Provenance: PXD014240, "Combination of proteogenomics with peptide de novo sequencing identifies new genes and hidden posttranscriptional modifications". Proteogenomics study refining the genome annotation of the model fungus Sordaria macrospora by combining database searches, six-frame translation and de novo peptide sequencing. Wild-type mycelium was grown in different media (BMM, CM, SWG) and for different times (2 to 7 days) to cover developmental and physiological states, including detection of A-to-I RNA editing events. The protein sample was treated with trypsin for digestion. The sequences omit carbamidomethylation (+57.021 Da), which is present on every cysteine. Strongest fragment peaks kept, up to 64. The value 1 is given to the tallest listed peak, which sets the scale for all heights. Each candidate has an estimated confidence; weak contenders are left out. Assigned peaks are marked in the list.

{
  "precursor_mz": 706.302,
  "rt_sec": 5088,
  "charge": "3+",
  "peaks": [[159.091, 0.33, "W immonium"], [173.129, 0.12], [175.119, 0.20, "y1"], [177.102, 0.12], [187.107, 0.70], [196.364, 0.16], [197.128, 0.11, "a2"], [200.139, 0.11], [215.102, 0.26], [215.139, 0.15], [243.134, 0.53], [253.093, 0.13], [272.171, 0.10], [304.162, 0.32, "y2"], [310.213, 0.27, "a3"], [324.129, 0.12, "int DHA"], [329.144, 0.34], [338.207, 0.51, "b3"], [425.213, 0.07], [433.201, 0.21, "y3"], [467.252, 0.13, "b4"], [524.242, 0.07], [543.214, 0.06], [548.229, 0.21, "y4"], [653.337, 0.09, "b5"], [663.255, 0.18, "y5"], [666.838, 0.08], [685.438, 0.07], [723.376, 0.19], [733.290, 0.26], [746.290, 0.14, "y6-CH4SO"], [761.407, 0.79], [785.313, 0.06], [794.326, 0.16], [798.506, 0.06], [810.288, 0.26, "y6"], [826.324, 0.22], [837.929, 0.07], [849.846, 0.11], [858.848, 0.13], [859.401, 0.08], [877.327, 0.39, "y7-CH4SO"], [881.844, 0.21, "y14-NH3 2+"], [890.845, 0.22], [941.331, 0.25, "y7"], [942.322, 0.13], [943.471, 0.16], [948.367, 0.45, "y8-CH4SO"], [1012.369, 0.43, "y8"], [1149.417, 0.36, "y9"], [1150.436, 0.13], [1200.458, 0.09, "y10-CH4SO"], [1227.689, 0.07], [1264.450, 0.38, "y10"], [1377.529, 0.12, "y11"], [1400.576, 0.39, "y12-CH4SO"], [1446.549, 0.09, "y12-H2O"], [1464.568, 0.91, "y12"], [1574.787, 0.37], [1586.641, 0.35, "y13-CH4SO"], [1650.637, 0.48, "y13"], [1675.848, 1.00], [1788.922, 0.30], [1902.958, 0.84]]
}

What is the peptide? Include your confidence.
[Gln->pyro-Glu]-QLIEWSIDHAMM[Oxidation]DDEER (98%)

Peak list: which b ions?
b3, b4 and b5.

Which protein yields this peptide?
Adenosine deaminase domain-containing protein (SMACR_07113, A0A8S8ZWW9), residues 687 to 703.

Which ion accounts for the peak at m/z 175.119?
That's y1 at m/z 175.119, in other words the last residue (R), charge 1+.

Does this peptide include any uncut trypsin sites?
Zero.